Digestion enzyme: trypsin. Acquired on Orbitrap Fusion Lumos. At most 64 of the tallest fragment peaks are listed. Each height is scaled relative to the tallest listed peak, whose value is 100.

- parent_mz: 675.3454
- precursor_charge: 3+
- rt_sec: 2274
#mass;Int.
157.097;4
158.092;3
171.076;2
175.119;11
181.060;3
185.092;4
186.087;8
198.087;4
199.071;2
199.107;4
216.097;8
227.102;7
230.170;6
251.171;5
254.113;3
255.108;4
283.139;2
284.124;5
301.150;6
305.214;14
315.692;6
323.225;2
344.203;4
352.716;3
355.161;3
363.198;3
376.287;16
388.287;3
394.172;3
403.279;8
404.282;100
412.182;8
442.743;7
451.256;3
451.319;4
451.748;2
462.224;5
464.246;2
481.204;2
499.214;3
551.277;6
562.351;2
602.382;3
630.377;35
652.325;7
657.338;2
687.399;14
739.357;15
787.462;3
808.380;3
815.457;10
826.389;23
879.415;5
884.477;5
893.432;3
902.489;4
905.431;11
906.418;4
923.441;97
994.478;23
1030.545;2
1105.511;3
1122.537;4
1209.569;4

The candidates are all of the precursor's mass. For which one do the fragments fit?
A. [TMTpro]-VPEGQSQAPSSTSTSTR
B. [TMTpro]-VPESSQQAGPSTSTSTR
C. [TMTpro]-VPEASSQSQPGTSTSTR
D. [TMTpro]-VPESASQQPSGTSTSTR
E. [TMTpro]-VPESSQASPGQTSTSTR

A, sequence [TMTpro]-VPEGQSQAPSSTSTSTR.

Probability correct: 0.99
Fragment ions: y1 = 175.119 | y3 = 363.198 | y4 = 464.246 | y5 = 551.277 | y6 = 652.325 | y7 = 739.357 | y8 = 826.389 | y9 = 923.441 | y9++ = 462.224 | y10 = 994.478 | y11 = 1122.537 | y12 = 1209.569 | b1 = 404.282 | b3 = 630.377 | b4 = 687.399 | b5 = 815.457 | b6 = 902.489 | b7 = 1030.545 | y1-NH3 = 158.092 | y8-H2O = 808.380 | y9-H2O = 905.431 | y9-NH3 = 906.418 | y11-NH3 = 1105.511 | b6-H2O = 884.477 | a1 = 376.287 | a3 = 602.382 | a5 = 787.462 | int PS-CO = 157.097 | int PS = 185.092 | int GQ = 186.087 | int QS-H2O = 198.087 | int PE-CO = 199.107 | int QS = 216.097 | int PE = 227.102 | int PEG = 284.124 | int PEGQ = 412.182 | int PEGQS = 499.214 | whole tag = 305.214